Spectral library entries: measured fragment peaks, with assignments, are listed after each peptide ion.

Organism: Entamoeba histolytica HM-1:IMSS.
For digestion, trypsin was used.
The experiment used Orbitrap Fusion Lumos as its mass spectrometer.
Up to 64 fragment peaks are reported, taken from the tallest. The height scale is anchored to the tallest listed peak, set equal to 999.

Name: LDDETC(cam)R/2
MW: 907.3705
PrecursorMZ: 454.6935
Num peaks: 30
95.84 31
96.10 34
102.05 43 imm E
110.07 41
111.13 33
119.06 35
119.14 38
129.10 36
133.46 34
157.13 55
175.12 116 y1+
183.11 121
201.12 275 a2+
229.12 178 b2+
310.07 37
318.12 82 y2-NH3+
328.86 34
328.89 41
335.15 48 y2+
419.17 52 y3-NH3+
436.20 191 y3+
445.65 39
546.31 42
565.24 220 y4+
675.36 51
680.27 664 y5+
687.11 38
704.69 37
777.27 73
795.29 999 y6+
Confidence: firm

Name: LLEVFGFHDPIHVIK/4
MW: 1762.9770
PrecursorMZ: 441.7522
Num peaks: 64
183.11 455
183.15 64
185.16 61
199.18 999 a2+
201.12 693 internal EV-CO
209.14 63 internal HV-CO
211.11 56 internal EV-H2O
215.14 348 internal LE-CO
219.15 109
223.09 65
227.18 251 b2+
229.12 161 internal EV
237.11 70
237.14 95 internal HV
242.19 55 y2-H2O+
243.13 301 internal LE
244.21 57
248.67 87 y4++
251.10 66
253.09 186 internal HD
260.20 310 y2+
324.15 49
325.22 61
348.20 106 internal PIH
353.73 103 y6++
359.27 150 y3+
388.22 58 y10+++
402.69 85
406.94 105
408.92 168
424.95 258
437.24 65 y11+++
437.58 75 y11+++ 13C
447.27 115 internal PIHV
452.23 121
457.18 116 internal GFHD
462.23 108
476.23 261
479.78 330 y8++
496.32 259 y4+
511.76 86
525.76 240
553.31 69 y9++
560.35 54 internal PIHVI
562.30 88
564.30 59
575.30 50
581.82 263 y10++
590.78 57
604.25 206
655.36 327 y11++
655.42 69
703.32 82
704.89 114 y12++
706.46 433 y6+
760.40 54 y13-H2O++
769.41 94 y13++
814.37 114
821.49 207 y7+
903.44 114
958.55 91 y8+
1024.49 55
1042.49 64
1050.51 115
Confidence: firm

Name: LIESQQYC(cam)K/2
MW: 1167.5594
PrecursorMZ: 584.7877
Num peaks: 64
129.10 119 y1-H2O+
130.09 74 y1-NH3+
133.04 23 imm C(cam)
136.08 80 imm Y
147.11 150 y1+
157.10 45
175.12 34
185.09 35
191.12 64
199.07 32
199.18 999 a2+
215.14 51 internal IE-CO
216.10 36 internal SQ
219.11 24
227.18 255 b2+
228.13 86
230.11 77
231.10 31
240.10 24
243.13 37 internal IE
244.21 118
289.13 24 y2-H2O+
300.20 37
307.14 230 y2+
309.12 43
310.18 41
324.10 26 internal YC(cam)
327.13 62 internal ESQ-H2O
344.16 55 internal SQQ
345.14 24 internal ESQ
345.21 37
356.22 26 b3+
455.19 39
470.21 218 y3+
473.20 32 internal ESQQ
475.72 113
521.24 98
533.75 25
552.81 25
580.25 29 y4-H2O+
581.24 59 y4-NH3+
594.27 31
598.26 93 y4+
610.25 54
618.25 33
636.26 35
708.31 31
709.30 65 y5-NH3+
724.31 34
726.32 48 y5+
728.38 28
766.34 57
778.42 24
813.35 269 y6+
842.42 24
853.37 115
859.48 30
873.42 28
877.48 24
924.39 133 y7-H2O+
926.38 33
942.40 679 y7+
950.42 80
1055.48 105 y8+
Confidence: firm

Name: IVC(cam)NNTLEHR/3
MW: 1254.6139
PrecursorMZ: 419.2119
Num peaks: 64
133.04 500 imm C(cam)
136.08 242
143.12 45
147.11 118
149.02 175
158.09 89 y1-NH3+
175.12 999 y1+
177.12 80
184.07 83
185.16 734 a2+
213.16 186 b2+
221.14 74
229.09 40 internal NN
230.06 177
232.11 57 internal VC(cam)-CO
244.21 289
249.16 69
258.05 103
260.11 139 internal VC(cam)
273.12 53
275.08 245 internal C(cam)N
286.15 42
295.15 47 y2-NH3+
296.11 56
300.20 128
304.16 574
312.18 552 y2+
372.10 55
373.19 41 b3+
376.69 43 y6-NH3++
384.21 61
385.26 58
386.71 42
389.12 89 internal C(cam)NN
398.23 48
400.98 50
402.22 109
423.21 58 y3-H2O+
433.71 50 y7-NH3++
441.22 472 y3+
472.16 46
490.17 40 internal C(cam)NNT
504.72 66
505.21 179
513.23 55 y8-H2O++
513.35 58
513.73 320 y8-NH3++
522.24 275 y8++
535.24 43
554.30 405 y4+
559.27 66
560.27 85
563.26 43 y9-NH3++
564.29 46
571.77 95 y9++
655.35 257 y5+
751.38 53 y6-H2O+
752.37 129 y6-NH3+
769.39 294 y6+
849.39 44
866.41 135 y7-NH3+
883.44 386 y7+
894.40 146
1043.47 80 y8+
Confidence: firm

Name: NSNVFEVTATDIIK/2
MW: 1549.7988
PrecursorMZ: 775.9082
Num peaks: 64
169.10 117
175.12 92
185.16 77
186.12 147
197.09 134
202.08 467 b2+
213.16 69
214.12 999
235.14 205
244.21 210
250.12 103
263.14 147
269.12 75
278.11 181
298.11 60 b3-H2O+
300.20 104
316.13 210 b3+
332.16 137
370.17 60
377.18 839
387.17 62
405.17 114
415.19 145 b4+
431.23 118
432.19 60
433.17 67
448.25 67
476.25 121
490.27 61
516.21 106
534.22 59
547.28 119
611.28 162
619.31 59
629.29 82
647.30 99
660.39 67 y6+
662.31 77
726.31 100
730.37 77
760.39 102
761.45 194 y7+
762.37 85
799.37 266
819.89 75
836.42 288
859.41 80
860.51 153 y8+
863.37 269
867.93 62
868.42 361
873.47 71
912.45 292
924.97 85
976.45 265
989.55 187 y9+
1025.54 242
1089.53 168
1136.62 384 y10+
1202.62 85
1235.70 81 y11+
1239.67 115
1303.67 64
1304.67 67
Confidence: firm

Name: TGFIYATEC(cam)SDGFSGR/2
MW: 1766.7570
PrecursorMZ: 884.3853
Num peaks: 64
158.09 34 y1-NH3+
159.08 131 b2+
174.16 129
175.12 133 y1+
186.09 58
207.11 31 internal YA-CO
231.10 31 internal TE
232.14 61 y2+
233.16 115 internal FI-CO
235.11 31 internal YA
243.11 44
244.21 190
249.16 67 internal IY-CO
261.12 116
261.16 35 internal FI
277.12 31
277.15 43 internal IY
285.16 77
300.20 96
306.14 999 b3+
318.18 51 internal GFI
319.17 55 y3+
370.24 37
374.17 61
390.18 56
390.21 39
391.23 132 a4+
398.24 65
419.23 131 b4+
424.19 88
441.21 63
466.24 45 y4+
473.15 38
512.25 33
523.26 693 y5+
537.27 36
554.30 45
564.32 92
572.22 33
607.32 46
620.28 64 y6-H2O+
635.32 36 b6-H2O+
638.29 163 y6+
653.33 37 b6+
672.34 42
725.32 167 y7+
766.35 85
771.40 41
776.40 63
777.41 274
820.32 71
856.43 58
929.41 47
1014.39 281 y9+
1097.51 151
1115.44 631 y10+
1168.46 77 y11-H2O+
1186.48 734 y11+
1246.58 37
1331.53 90 y12-H2O+
1349.54 873 y12+
1371.52 40
1462.62 94 y13+
1484.61 31
Confidence: firm